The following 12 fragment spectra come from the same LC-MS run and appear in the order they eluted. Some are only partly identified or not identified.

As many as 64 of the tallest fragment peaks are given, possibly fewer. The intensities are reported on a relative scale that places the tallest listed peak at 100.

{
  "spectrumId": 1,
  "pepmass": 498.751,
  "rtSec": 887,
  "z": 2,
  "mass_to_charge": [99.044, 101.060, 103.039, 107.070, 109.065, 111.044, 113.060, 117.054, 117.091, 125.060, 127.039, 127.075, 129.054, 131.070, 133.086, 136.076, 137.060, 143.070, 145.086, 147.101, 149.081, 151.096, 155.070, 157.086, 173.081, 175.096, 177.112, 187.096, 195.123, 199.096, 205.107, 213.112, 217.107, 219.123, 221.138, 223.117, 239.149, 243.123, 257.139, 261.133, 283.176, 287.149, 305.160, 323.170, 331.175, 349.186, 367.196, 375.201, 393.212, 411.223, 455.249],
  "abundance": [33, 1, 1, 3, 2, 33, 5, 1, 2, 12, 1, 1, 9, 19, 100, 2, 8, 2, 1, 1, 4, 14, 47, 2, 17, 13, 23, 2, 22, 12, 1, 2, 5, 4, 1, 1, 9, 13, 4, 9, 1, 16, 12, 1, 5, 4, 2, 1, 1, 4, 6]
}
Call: YYWHSIK, probability 60%
Peak annotations:
- immonium Y, 136.076

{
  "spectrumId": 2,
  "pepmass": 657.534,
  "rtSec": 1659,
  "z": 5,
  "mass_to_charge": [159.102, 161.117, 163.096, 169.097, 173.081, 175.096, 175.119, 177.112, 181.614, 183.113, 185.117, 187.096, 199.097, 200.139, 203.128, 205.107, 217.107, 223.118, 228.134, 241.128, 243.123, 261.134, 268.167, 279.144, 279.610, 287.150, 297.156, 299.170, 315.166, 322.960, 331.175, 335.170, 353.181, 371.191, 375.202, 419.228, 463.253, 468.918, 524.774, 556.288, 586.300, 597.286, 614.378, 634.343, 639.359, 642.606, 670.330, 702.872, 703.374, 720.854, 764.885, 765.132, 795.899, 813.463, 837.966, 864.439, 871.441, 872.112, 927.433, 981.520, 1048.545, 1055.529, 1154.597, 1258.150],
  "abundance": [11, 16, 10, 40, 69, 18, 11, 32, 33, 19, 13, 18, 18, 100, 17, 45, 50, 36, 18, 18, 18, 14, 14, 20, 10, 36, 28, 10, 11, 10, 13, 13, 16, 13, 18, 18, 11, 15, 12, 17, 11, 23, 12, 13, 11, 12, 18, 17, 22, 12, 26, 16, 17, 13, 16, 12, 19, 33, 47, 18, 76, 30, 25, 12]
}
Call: NLGSGDKPDYFQC[Carbamidomethyl]KAVVHIVKQENAFYR, probability 90%
Modified residues: carbamidomethylation on C13; Chemical formula: C147H223N41O43S; Intensity explained: 29%; Cleavages seen: 11 of 27
Peak annotations:
- a2, 200.139
- y7, 927.433
- b23³⁺, 872.112
- y8, 1055.529
- y9, 1154.597
- y11²⁺+i, 703.374
- y21³⁺, 871.441
- y5, 670.330
- b2, 228.134
- y16²⁺, 981.520
- y11²⁺, 702.872
- y4, 556.288
- y11³⁺, 468.918
- y10²⁺, 634.343
- y1, 175.119
- int LGSG, 315.166

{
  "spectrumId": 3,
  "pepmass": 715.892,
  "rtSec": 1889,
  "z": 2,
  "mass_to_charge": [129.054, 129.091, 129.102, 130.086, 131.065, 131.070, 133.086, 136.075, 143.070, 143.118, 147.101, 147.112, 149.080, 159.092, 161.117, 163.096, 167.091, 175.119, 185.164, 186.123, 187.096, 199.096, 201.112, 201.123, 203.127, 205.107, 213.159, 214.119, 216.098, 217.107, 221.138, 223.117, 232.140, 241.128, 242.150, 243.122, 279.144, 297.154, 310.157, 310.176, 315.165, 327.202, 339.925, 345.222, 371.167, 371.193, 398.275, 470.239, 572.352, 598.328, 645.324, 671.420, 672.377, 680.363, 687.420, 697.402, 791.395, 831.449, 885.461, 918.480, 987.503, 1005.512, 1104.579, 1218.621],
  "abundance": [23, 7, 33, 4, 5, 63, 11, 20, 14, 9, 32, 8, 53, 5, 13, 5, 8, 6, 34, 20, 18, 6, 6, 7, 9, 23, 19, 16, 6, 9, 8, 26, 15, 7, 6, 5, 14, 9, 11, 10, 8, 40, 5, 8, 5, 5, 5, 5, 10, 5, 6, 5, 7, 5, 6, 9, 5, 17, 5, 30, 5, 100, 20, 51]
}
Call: IVNVSSC[Carbamidomethyl]VNLIGR, probability 99%
Modified residues: carbamidomethylation on C7; Chemical formula: C60H107N19O19S; Intensity explained: 38%; Cleavages seen: 10 of 12
Peak annotations:
- y9, 1005.512
- y11, 1218.621
- b3, 327.202
- a2, 185.164
- y8, 918.480
- y10, 1104.579
- b2, 213.159
- y7, 831.449
- y2, 232.140
- y5, 572.352
- b3-NH3, 310.176
- y3, 345.222
- y1, 175.119
- y6, 671.420
- y9-H2O, 987.503

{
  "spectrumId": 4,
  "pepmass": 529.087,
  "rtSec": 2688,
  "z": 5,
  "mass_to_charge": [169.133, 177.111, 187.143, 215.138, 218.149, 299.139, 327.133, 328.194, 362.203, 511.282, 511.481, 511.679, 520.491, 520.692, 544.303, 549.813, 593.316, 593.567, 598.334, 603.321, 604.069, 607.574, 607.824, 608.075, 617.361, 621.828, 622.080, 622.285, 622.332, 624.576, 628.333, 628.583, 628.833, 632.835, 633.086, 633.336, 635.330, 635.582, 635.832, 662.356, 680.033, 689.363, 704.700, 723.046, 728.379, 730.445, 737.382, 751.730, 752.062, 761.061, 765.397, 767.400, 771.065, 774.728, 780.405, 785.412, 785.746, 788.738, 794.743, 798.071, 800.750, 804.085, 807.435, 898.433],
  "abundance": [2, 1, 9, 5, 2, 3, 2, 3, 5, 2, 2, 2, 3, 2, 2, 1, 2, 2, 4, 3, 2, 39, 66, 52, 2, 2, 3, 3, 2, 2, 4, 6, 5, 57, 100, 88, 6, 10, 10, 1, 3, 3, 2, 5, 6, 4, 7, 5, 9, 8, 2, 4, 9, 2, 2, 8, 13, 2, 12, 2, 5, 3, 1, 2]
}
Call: LTGGLAVRRAC[Carbamidomethyl]YGVLRYIMESGAK, probability 90%
Modified residues: carbamidomethylation on C11; Chemical formula: C115H193N35O32S2; Intensity explained: 4%; Cleavages seen: 6 of 23
Peak annotations:
- a2, 187.143
- y4, 362.203
- b2, 215.138
- y6, 622.285
- y2, 218.149
- y8, 898.433
- y12²⁺, 662.356

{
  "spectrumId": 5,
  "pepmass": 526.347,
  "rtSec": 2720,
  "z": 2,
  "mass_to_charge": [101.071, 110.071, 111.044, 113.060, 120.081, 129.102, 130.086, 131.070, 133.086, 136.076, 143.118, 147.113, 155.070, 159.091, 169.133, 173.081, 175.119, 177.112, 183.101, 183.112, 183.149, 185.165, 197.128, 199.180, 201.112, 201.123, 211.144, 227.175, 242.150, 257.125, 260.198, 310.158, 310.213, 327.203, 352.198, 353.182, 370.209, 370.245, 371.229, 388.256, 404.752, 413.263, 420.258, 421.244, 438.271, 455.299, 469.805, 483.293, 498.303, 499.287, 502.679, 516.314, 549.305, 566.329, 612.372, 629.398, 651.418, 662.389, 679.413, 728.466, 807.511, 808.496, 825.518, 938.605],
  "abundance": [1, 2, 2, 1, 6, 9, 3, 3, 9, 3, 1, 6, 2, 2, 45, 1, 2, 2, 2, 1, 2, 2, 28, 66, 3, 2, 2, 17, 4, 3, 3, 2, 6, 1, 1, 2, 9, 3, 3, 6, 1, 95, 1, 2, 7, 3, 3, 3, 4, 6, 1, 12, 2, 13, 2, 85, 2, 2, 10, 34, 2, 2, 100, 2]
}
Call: ILPVLQQLK, probability 99%
Modified residues: none; Chemical formula: C50H90N12O12; Intensity explained: 90%; Cleavages seen: 8 of 8
Peak annotations:
- y7, 825.518
- y7²⁺, 413.263
- y5, 629.398
- a2, 199.180
- int PV-CO, 169.133
- y6, 728.466
- int PV, 197.128
- b2, 227.175
- int PVLQQ, 566.329
- y4, 516.314
- int PVLQQL, 679.413
- int LQQ, 370.209
- y1-H2O, 129.102
- int PVLQ, 438.271
- y3, 388.256
- y4-NH3, 499.287
- int LPV, 310.213
- y1, 147.113
- y4-H2O, 498.303
- int LQ, 242.150
- y3-NH3, 371.229
- y2, 260.198
- y1-NH3, 130.086
- y3-H2O, 370.245
- y8²⁺, 469.805
- int QQ, 257.125
- int LQQL, 483.293
- y5-NH3, 612.372
- y7-NH3, 808.496
- int LP-CO, 183.149
- int LP, 211.144
- y8, 938.605
- immonium Q, 101.071
- y7-NH3²⁺, 404.752

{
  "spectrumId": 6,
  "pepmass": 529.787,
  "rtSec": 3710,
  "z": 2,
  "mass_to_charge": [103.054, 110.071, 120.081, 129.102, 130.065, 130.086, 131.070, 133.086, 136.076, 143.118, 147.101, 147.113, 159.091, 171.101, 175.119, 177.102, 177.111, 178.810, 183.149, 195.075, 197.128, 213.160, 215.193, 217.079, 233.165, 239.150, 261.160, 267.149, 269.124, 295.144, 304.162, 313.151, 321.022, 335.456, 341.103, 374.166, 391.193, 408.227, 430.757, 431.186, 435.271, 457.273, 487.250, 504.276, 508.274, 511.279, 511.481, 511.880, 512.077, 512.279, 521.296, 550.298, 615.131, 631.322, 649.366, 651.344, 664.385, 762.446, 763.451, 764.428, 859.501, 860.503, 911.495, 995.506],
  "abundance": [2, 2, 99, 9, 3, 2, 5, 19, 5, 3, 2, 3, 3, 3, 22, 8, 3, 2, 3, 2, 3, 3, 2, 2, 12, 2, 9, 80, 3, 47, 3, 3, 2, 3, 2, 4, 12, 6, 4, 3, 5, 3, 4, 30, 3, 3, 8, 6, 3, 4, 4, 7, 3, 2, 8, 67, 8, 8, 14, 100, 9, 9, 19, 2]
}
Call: FFLFLSER, probability 99%
Modified residues: none; Chemical formula: C53H75N11O12; Intensity explained: 70%; Cleavages seen: 7 of 7
Peak annotations:
- y6, 764.428
- immonium F, 120.081
- a2, 267.149
- y5, 651.344
- b2, 295.144
- y4, 504.276
- y1, 175.119
- y7, 911.495
- y3, 391.193
- int FL-CO, 233.165
- int FL, 261.160
- b3, 408.227
- y3-NH3, 374.166
- y4-NH3, 487.250
- y2, 304.162

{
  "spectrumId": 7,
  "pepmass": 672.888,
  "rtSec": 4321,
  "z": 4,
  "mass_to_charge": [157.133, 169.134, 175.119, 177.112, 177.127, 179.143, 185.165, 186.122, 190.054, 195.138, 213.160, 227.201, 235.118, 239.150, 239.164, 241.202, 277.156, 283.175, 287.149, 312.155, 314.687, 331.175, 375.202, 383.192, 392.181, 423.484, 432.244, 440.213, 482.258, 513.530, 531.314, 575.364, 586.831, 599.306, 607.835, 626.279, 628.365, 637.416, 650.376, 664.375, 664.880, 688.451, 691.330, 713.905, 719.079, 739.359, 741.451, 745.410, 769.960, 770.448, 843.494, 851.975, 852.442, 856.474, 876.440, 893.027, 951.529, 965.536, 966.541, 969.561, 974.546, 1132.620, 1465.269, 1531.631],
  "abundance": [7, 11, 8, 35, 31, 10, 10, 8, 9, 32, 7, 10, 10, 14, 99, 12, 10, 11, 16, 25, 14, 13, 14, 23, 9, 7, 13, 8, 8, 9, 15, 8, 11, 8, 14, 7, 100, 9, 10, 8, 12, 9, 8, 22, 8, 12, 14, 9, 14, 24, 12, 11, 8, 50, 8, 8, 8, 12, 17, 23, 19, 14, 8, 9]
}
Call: QNTIGELLKPHLVIYLDLPVDAVK, probability 90%
Modified residues: none; Chemical formula: C125H206N30O35; Intensity explained: 47%; Cleavages seen: 7 of 23
Peak annotations:
- y6, 628.365
- y8, 856.474
- int PVD, 312.155
- b14-NH3²⁺, 770.448
- int PVDA, 383.192
- y9, 969.561
- b13-NH3²⁺, 713.905
- b17²⁺, 974.546
- y5, 531.314
- b14-H2O²⁺, 769.960
- y6²⁺, 314.687
- y10, 1132.620
- b11-NH3²⁺, 607.835
- y7, 741.451
- y4, 432.244
- b17-H2O²⁺, 965.536
- b12-NH3²⁺+i, 664.880
- b7-NH3, 739.359
- b15-NH3²⁺, 851.975
- int YLD, 392.181
- b12-NH3²⁺, 664.375
- b4-NH3, 440.213
- int PVDAV, 482.258
- b8-NH3, 852.442
- b6-NH3, 626.279

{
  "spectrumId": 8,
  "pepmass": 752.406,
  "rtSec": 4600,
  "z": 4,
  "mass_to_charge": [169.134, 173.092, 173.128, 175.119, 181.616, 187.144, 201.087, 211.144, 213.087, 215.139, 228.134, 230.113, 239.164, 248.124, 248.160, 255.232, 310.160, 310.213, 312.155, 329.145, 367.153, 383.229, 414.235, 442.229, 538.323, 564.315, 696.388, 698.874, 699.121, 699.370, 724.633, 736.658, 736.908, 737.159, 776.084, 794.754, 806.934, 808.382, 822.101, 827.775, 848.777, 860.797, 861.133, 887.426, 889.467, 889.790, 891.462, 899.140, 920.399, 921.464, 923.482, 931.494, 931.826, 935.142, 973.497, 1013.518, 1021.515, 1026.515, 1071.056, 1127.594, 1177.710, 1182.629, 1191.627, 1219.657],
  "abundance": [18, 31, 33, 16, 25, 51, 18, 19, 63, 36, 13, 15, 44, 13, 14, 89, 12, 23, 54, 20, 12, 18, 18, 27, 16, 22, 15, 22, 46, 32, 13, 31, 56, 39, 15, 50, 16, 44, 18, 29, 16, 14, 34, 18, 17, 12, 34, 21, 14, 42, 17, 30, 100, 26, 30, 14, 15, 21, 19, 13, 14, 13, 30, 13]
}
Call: ITPDVVGAIVQEATTYFRRDRGATLEK, probability 90%
Modified residues: none; Chemical formula: C132H216N38O42; Intensity explained: 34%; Cleavages seen: 10 of 26
Peak annotations:
- int PDV, 312.155
- a2, 187.144
- y21³⁺, 794.754
- y25⁴⁺+i, 699.121
- b2, 215.139
- y23³⁺+i, 861.133
- y25⁴⁺+2i, 699.370
- y21²⁺, 1191.627
- y25³⁺, 931.494
- y22³⁺, 827.775
- y25⁴⁺, 698.874
- y24³⁺, 899.140
- int QEA, 329.145
- y18²⁺, 1071.056
- y8, 889.467
- y13²⁺, 806.934
- int GAT, 230.113
- y17²⁺, 1021.515
- y23³⁺, 860.797
- int VGA, 228.134
- y19²⁺, 1127.594
- y21-H2O²⁺, 1182.629

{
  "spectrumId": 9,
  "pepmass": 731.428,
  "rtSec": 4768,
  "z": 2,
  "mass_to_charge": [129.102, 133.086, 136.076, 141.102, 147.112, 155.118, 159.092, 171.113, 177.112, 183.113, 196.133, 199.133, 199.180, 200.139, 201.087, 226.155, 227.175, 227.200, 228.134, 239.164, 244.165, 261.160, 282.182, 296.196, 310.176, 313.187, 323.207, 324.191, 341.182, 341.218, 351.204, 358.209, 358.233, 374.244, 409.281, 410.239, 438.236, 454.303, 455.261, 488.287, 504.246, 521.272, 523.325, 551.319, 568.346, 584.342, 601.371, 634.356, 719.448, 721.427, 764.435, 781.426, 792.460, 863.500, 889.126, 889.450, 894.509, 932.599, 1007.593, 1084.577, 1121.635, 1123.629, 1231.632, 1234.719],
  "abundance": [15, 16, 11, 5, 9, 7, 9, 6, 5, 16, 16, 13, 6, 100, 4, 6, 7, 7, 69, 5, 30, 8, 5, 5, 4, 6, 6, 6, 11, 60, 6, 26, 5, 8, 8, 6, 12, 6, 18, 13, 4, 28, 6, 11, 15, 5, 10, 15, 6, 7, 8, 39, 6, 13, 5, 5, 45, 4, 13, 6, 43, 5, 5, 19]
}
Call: NLLNILFIYNPK, probability 99%
Modified residues: none; Chemical formula: C71H112N16O17; Intensity explained: 73%; Cleavages seen: 10 of 11
Peak annotations:
- a2, 200.139
- b2, 228.134
- b3, 341.218
- y7, 894.509
- y9, 1121.635
- y6, 781.426
- y2, 244.165
- y4, 521.272
- y3, 358.209
- y10, 1234.719
- b4, 455.261
- y5, 634.356
- y1-H2O, 129.102
- b5, 568.346
- y8, 1007.593
- int NILF, 488.287
- b4-NH3, 438.236
- immonium Y, 136.076
- y3-NH3, 341.182
- b5-NH3, 551.319
- y1, 147.112
- int LF, 261.160
- int ILF, 374.244
- int LL, 227.175
- b3-H2O, 323.207
- b3-NH3, 324.191
- y2-H2O, 226.155
- int LL-CO, 199.180
- int LLNI, 454.303
- y4-NH3, 504.246

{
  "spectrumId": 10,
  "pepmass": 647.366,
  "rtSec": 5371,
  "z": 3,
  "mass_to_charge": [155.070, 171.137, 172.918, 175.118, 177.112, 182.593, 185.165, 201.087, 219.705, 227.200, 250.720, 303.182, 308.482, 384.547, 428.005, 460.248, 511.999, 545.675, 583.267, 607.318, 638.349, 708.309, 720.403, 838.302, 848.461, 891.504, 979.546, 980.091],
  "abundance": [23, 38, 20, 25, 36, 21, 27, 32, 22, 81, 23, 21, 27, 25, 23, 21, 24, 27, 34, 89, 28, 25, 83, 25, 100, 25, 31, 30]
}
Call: VIQDLPEIAIQIFVEGR, probability 90%
Modified residues: none; Chemical formula: C89H146N22O26; Intensity explained: 38%; Cleavages seen: 6 of 16
Peak annotations:
- y7, 848.461
- y5, 607.318
- y6, 720.403
- b9, 979.546
- a2, 185.165
- y1, 175.118
- y4, 460.248

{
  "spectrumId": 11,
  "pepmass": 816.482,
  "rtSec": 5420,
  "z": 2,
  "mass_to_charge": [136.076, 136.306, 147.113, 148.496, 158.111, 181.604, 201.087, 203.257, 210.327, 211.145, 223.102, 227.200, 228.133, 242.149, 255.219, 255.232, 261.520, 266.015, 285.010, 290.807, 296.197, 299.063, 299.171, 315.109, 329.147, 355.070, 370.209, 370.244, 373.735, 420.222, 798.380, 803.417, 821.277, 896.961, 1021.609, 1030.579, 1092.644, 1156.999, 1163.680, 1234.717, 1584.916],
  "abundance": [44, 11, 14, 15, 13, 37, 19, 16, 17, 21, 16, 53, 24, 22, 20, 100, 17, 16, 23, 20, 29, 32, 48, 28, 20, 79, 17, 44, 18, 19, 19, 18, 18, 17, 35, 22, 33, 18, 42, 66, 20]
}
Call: AGLGVAAATMLGFIVLK, probability 90%
Modified residues: none; Chemical formula: C76H130N18O19S; Intensity explained: 24%; Cleavages seen: 7 of 16
Peak annotations:
- y12, 1234.717
- b4, 299.171
- y11, 1163.680
- y9, 1021.609
- y10, 1092.644
- int GLG, 228.133
- b3, 242.149
- y1, 147.113

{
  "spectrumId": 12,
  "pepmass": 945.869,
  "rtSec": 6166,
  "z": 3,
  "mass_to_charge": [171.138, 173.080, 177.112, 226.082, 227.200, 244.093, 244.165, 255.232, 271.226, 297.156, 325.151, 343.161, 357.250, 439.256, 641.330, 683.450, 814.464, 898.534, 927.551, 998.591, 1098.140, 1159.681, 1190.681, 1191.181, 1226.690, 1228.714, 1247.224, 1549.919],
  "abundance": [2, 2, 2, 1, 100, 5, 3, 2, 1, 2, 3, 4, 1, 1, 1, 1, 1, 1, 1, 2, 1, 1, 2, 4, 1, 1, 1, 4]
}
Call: ENVLGQASVM[Oxidation]LKPLIDIALEISQLPK, probability 90%
Modified residues: oxidation on M10; Chemical formula: C127H219N31O39S; Intensity explained: 24%; Cleavages seen: 11 of 25
Peak annotations:
- b2, 244.093
- b3, 343.161
- y14, 1549.919
- y22²⁺+i, 1191.181
- y2, 244.165
- b3-H2O, 325.151
- y9, 998.591
- y22²⁺, 1190.681
- b2-H2O, 226.082
- int PLID, 439.256
- y8, 927.551
- y3, 357.250
- y23²⁺, 1247.224
- y11, 1226.690
- y20²⁺, 1098.140
- b6, 641.330
- y7, 814.464

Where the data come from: Sample species: Drosophila melanogaster. Sample details: material: ovary; extract: streptavidin-enriched biotinylated peptides. Protein digestion was performed with trypsin. How were the spectra acquired? On Orbitrap Eclipse, using HCD.